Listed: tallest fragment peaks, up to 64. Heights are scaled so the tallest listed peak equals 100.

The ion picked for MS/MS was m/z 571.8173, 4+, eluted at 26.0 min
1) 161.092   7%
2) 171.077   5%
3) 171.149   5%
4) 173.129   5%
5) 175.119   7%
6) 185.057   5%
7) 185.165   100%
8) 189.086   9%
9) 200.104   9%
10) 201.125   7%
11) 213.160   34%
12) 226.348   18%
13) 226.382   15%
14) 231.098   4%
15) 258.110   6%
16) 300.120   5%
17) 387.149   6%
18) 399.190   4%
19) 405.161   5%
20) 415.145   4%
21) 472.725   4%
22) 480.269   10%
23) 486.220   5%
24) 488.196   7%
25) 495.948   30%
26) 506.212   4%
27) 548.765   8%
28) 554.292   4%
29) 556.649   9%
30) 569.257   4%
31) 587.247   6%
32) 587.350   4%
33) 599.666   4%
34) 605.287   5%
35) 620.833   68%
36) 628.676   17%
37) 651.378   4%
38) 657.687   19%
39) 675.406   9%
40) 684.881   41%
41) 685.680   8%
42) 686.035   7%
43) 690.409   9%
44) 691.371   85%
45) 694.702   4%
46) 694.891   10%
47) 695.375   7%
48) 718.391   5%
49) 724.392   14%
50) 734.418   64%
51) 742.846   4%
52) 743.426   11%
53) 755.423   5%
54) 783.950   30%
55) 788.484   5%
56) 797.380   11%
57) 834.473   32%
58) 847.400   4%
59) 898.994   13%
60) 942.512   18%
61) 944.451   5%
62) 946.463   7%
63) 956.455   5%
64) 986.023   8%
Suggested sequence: IVTSSETVVKPMTRPQAVNAR
Probability: 0.99
Also possible: none
Chemical formula: C97H170N30O31S | Calculated monoisotopic mass: 2283.2369 Da | Precursor error: +1.4 ppm | Explained intensity: 69% | Protein's organism: Homo sapiens | Neutral mass: 2283.240 Da
Assignments: 175.119 [y1], 755.423 [y7], 620.833 [y11^2], 684.881 [y12^2], 734.418 [y13^2], 783.950 [y14^2], 834.473 [y15^2], 556.649 [y15^3], 898.994 [y16^2], 599.666 [y16^3], 942.512 [y17^2], 628.676 [y17^3], 986.023 [y18^2], 657.687 [y18^3], 691.371 [y19^3], 724.392 [y20^3], 213.160 [b2], 185.165 [a2], 161.092 [int TS-CO], 171.077 [int TS-H2O], 173.129 [int VT-CO], 189.086 [int TS], 200.104 [int QA], 201.125 [int VT], 231.098 [int ET], 405.161 [int TSSE]

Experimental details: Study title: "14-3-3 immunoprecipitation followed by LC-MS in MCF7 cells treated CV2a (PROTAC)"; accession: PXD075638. The sample originates from Homo sapiens. The sample was digested using trypsin. MS/MS on Orbitrap Exploris 480, fragmentation by HCD.